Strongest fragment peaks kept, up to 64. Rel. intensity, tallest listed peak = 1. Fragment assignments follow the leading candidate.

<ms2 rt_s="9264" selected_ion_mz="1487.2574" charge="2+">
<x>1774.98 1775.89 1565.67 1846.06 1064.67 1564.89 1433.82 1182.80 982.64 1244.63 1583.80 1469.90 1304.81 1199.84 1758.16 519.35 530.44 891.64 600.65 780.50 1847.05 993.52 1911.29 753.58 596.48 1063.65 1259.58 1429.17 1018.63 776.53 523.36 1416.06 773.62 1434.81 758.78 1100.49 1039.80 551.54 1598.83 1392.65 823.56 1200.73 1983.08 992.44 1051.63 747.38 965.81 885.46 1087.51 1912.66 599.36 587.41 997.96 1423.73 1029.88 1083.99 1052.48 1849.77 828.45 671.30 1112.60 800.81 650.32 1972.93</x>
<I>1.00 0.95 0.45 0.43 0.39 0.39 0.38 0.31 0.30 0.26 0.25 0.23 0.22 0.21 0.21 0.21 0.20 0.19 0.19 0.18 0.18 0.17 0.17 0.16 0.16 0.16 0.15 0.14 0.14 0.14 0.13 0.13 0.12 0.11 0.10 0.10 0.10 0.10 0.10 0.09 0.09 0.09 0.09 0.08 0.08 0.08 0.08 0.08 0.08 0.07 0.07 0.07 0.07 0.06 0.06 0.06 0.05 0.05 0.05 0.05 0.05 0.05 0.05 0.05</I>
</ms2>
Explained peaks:
mz,ion
776.53,y6+
891.64,y7+ +D
1063.65,y9+ +AT
1304.81,y11+ +QI
1433.82,y12+ +E
1564.89,y13+ +M
1774.98,y15+ +PI
1846.06,y16+ +A
1244.63,y22++
1199.84,b12+
587.41,a6+
1200.73,b12+ iso1
1434.81,y12+ iso1
1775.89,y15+ iso1
1847.05,y16+ iso1
Best match: VTTAIEAIVDDAPIMEQIATDFLETTR[Label:13C(6)15N(4)]
Conf.: 90%
Bond coverage: 9 of 26
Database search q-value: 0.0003
Protein: Glutamine--fructose-6-phosphate aminotransferase [isomerizing] (glmS, P64227)
Residues: 436-462
Protein's organism: Staphylococcus aureus

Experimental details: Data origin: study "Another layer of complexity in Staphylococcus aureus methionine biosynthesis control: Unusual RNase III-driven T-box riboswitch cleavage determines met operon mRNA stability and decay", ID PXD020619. Organism(s): Staphylococcus aureus subsp. aureus str. Newman. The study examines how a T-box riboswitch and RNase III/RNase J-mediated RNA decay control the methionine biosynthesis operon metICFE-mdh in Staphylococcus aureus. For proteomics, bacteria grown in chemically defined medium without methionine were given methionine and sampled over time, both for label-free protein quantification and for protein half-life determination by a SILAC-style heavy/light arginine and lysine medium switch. The sample was digested using trypsin. Fragmentation type: CID. Fragments were measured at unit resolution, so match them within 0.5 m/z.